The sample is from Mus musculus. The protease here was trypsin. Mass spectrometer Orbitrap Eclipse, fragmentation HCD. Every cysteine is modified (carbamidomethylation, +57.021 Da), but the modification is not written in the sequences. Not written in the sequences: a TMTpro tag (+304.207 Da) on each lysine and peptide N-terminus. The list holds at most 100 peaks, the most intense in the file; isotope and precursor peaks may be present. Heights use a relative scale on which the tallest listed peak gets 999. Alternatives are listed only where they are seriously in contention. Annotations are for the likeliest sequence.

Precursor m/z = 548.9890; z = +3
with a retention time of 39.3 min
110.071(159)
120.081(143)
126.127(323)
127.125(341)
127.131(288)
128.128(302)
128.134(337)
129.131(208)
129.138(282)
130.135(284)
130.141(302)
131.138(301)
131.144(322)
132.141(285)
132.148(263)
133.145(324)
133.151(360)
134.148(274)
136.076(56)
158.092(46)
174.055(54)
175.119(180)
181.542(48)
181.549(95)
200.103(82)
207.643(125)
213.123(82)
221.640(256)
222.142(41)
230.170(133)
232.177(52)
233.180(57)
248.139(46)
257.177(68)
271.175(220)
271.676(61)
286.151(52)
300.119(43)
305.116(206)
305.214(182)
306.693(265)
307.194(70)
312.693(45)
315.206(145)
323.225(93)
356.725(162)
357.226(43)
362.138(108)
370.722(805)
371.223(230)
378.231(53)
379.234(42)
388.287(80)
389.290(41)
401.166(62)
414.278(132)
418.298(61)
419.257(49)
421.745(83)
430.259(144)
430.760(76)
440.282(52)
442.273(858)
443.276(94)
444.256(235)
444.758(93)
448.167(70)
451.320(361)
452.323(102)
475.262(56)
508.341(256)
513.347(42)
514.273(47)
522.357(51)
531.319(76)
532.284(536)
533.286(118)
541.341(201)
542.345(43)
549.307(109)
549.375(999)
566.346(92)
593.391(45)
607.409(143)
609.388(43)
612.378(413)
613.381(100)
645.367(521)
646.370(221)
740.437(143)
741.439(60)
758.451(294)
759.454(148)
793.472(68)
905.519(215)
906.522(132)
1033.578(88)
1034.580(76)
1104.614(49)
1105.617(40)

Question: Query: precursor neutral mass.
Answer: It comes to 1643.945 Da, via (m/z − 1.00728) × 3.

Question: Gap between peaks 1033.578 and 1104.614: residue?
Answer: Between the peaks lies a gap of 71.036, matching alanine (A), for which the residue mass is 71.037.

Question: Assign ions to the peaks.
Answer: y_1 +R at 175.119, y_4 +TAQ at 475.262, y_5 +G at 532.284, y_6 +I at 645.367, y_7 +L at 758.451, y_8 +F at 905.519, y_9 +Q at 1033.578, y_10 +A at 1104.614, b_1 +H at 442.273, b_1^2+ at 221.640, b_2 +V at 541.341, b_2^2+ at 271.175, b_3 +A at 612.378, b_3^2+ at 306.693, b_4 +Q at 740.437, b_4^2+ at 370.722, b_5^2+ +F at 444.256, y_1-NH3 at 158.092, y_2-NH3 at 286.151, y_5-H2O at 514.273, a_1 at 414.278, a_2 at 513.347, internal AQ at 200.103, immonium H at 110.071, immonium F at 120.081, intact tag at 305.214, reporter at 126.127, reporter at 127.125, reporter at 127.131, reporter at 128.128, reporter at 128.134, reporter at 129.131, reporter at 129.138, reporter at 130.135, reporter at 130.141, reporter at 131.138, reporter at 131.144, reporter at 132.141, reporter at 132.148, reporter at 133.145, reporter at 133.151, reporter at 134.148, b_1^2+ isotope at 222.142, b_2^2+ isotope at 271.676, b_3^2+ isotope at 307.194, b_4^2+ isotope at 371.223, b_1 isotope at 443.276, b_5^2+ isotope at 444.758, y_5 isotope at 533.286, b_2 isotope at 542.345, b_3 isotope at 613.381, y_6 isotope at 646.370, b_4 isotope at 741.439, y_7 isotope at 759.454, y_8 isotope at 906.522, y_9 isotope at 1034.580, y_10 isotope at 1105.617

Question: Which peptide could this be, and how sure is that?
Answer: HVAQFLIGTAQR
Confidence in the match: secure, 99%

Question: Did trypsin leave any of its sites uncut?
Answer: No missed cleavages.

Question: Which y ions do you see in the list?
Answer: y1, y4, y5, y6, y7, y8, y9 and y10.